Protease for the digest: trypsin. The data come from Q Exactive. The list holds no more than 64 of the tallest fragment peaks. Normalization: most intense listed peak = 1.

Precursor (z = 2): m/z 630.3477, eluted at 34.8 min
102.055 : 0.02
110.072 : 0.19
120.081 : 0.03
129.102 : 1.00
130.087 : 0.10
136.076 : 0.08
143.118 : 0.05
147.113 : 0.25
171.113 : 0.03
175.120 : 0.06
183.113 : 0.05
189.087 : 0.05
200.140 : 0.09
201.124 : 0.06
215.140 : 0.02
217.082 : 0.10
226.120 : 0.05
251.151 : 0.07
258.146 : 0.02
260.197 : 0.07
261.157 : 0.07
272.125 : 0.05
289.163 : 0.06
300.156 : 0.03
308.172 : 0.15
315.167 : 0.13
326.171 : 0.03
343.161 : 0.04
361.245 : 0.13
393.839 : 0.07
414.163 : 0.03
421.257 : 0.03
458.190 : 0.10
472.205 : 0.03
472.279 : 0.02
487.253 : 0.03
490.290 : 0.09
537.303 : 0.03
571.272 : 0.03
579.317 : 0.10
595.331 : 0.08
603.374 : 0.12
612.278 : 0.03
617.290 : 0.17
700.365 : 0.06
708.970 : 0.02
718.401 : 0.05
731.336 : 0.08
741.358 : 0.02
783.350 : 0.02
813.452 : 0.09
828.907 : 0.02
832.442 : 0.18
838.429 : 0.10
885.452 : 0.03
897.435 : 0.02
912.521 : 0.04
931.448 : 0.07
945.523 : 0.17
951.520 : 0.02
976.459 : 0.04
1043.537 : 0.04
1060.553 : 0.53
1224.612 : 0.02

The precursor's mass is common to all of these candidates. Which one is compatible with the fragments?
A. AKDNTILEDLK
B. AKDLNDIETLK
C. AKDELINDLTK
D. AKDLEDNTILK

Select B (AKDLNDIETLK). b and y ion matches: 7 for A, 11 for B, 6 for C and 7 for D.

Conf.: 0.99
Ions assigned: y1-H2O (129.102); y9 (1060.553); y1 (147.113); y7 (832.442); y8 (945.523); y3 (361.245); b3 (315.167); y5 (603.374); internal DLND (458.190); y1-NH3 (130.087); y4 (490.290); b2 (200.140); y2 (260.197); b2-NH3 (183.113); y6 (718.401); internal DLN (343.161); y9-NH3 (1043.537); internal NDIE (472.205); y4-H2O (472.279); imm(E) (102.055)